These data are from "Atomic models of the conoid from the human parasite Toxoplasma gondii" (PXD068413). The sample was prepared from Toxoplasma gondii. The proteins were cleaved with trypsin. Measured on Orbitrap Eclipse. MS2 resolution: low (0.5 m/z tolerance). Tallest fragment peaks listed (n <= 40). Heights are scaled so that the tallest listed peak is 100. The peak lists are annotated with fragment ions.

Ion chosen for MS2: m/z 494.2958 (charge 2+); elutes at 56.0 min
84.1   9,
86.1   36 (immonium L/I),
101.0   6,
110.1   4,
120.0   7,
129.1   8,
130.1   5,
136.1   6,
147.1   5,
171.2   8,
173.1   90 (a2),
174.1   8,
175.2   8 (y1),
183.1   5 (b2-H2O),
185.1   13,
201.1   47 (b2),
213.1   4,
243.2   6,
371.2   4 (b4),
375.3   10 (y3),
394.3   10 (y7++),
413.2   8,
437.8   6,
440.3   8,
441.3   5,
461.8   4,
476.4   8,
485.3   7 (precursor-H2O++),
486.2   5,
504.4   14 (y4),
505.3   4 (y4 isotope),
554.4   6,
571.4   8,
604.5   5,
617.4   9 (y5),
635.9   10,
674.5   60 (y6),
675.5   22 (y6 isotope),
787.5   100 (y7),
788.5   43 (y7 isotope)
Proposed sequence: TVLGLEISR
How sure: 0.99
Other possibilities: none
Mods: none | Calculated mass: 986.5760 Da | Explained intensity: 75% | Backbone bonds with an ion: 6 of 8 | Protein match: Acetyl-CoA acetyltransferase (TGME49_301120, A0A125YTZ3) | Species: Toxoplasma gondii